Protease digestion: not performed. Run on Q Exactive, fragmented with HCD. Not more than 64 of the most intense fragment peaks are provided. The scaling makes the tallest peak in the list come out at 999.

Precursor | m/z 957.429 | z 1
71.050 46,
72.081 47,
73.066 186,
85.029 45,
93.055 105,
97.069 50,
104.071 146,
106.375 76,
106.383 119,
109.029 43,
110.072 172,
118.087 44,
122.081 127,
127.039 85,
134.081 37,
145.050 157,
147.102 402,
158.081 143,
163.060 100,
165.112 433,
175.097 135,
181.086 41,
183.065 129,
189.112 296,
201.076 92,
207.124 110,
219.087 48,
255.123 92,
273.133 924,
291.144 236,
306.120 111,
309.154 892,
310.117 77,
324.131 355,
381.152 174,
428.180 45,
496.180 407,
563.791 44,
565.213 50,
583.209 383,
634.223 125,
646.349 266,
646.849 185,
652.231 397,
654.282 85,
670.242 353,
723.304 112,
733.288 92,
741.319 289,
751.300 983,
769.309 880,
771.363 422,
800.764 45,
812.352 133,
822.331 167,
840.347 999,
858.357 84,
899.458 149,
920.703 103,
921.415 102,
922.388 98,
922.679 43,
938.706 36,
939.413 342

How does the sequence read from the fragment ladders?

Precursor: m/z 957.429; charge: 1+; neutral mass: 956.422 Da.

b ladder as read from the N-terminus, with a proton (1.007) as the base:
b? 324.131: +323.124 = possibly H + W
b? 381.152: +57.021 = G
b? 496.180: +115.028 = D
b? 583.209: +87.029 = S
b? 670.242: +87.033 = S
b? 769.309: +99.067 = V
b? 840.347: +71.038 = A
Last b ion to whole peptide (MH+, less water): 99.07 = V

From these steps alone: {323.124}GDSSVAV.

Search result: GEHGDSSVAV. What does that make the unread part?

The gap of 323.124 is GEH, calculated 323.123.
The peptide's calculated mass is 956.420 Da.

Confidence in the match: 0.99
Ion assignments: 840.347 -> b9 | 751.300 -> b8-H2O | 769.309 -> b8 | 771.363 -> y8 | 496.180 -> b5 | 652.231 -> b7-H2O | 583.209 -> b6 | 324.131 -> b3 | 670.242 -> b7 | 939.413 -> precursor-H2O | 741.319 -> a8 | 381.152 -> b4 | 110.072 -> imm(H) | 822.331 -> b9-H2O | 812.352 -> a9 | 310.117 -> internal HGD | 72.081 -> imm(V) | 118.087 -> y1